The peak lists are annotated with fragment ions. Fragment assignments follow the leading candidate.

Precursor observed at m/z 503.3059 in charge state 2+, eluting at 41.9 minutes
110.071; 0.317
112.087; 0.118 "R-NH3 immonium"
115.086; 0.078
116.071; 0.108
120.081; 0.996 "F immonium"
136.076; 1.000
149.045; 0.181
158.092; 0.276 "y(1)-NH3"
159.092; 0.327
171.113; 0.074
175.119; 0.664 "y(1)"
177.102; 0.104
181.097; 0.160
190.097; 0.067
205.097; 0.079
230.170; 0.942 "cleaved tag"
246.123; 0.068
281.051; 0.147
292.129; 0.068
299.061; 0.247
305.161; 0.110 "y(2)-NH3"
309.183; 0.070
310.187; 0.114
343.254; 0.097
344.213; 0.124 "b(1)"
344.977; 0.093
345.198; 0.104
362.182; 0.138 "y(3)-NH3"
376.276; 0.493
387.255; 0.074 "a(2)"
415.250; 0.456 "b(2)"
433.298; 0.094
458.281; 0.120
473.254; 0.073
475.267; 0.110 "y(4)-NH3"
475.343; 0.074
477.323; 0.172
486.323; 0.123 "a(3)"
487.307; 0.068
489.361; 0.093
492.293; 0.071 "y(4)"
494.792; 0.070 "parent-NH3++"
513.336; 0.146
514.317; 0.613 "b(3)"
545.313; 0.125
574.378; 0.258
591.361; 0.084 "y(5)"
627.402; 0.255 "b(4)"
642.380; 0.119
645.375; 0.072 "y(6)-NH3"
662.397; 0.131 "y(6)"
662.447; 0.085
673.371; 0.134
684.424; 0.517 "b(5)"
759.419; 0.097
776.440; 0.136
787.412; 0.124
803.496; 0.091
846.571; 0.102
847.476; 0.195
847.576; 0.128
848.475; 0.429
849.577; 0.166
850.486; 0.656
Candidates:
- [+229.1629]-NAVLGFR - 0.99
Calculated mass: 1004.5970 Da
Cleavages seen: 6 of 6
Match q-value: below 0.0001
Taxon: Mus musculus
Observed mass: 1004.597 Da
Order taken from the database: none

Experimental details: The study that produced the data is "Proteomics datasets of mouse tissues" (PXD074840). The sample is from Mus musculus. Enzymatic digestion was performed using trypsin. Fragmentation by HCD; spectra measured on Orbitrap Exploris 240.